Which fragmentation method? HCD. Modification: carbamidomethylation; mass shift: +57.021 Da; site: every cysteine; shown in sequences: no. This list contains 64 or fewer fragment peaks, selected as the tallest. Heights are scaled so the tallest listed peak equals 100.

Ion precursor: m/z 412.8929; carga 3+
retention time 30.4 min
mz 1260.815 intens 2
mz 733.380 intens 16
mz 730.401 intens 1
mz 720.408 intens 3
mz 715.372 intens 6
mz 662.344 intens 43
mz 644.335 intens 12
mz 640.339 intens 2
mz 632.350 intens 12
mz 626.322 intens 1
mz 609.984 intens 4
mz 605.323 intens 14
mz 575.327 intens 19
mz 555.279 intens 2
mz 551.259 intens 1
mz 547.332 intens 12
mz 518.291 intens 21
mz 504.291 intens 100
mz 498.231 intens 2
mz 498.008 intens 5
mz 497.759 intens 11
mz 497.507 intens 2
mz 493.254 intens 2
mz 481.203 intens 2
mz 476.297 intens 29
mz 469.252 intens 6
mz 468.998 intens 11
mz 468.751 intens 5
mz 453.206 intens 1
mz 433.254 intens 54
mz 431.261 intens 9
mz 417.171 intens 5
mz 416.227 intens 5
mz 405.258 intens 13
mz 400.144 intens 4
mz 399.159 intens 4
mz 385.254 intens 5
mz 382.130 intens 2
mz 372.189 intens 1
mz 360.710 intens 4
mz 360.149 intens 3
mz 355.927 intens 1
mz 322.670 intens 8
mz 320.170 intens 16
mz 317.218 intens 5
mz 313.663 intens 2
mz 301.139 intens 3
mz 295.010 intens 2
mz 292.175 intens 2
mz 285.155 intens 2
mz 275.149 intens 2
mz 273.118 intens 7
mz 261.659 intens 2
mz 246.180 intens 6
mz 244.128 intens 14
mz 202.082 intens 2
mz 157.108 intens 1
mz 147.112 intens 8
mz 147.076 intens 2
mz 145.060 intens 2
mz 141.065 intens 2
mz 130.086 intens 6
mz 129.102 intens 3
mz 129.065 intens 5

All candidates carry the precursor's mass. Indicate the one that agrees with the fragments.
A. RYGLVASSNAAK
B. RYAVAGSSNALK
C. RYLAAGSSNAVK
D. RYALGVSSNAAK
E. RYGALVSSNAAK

Answer: C

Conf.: confident
Assignments:
147.112  y1
246.180  y2
317.218  y3
431.261  y4
518.291  y5
605.323  y6
662.344  y7
733.380  y8
320.170  b2
433.254  b3
504.291  b4
575.327  b5
632.350  b6
129.102  y1-18
130.086  y1-17
644.335  y7-18
322.670  y7-18^2
715.372  y8-18
416.227  b3-17
292.175  a2
405.258  a3
476.297  a4
547.332  a5
129.065  int. AG
145.060  int. GS
202.082  int. SN
273.118  int. SNA
285.155  int. NAV
360.149  int. SSNA
372.189  int. SNAV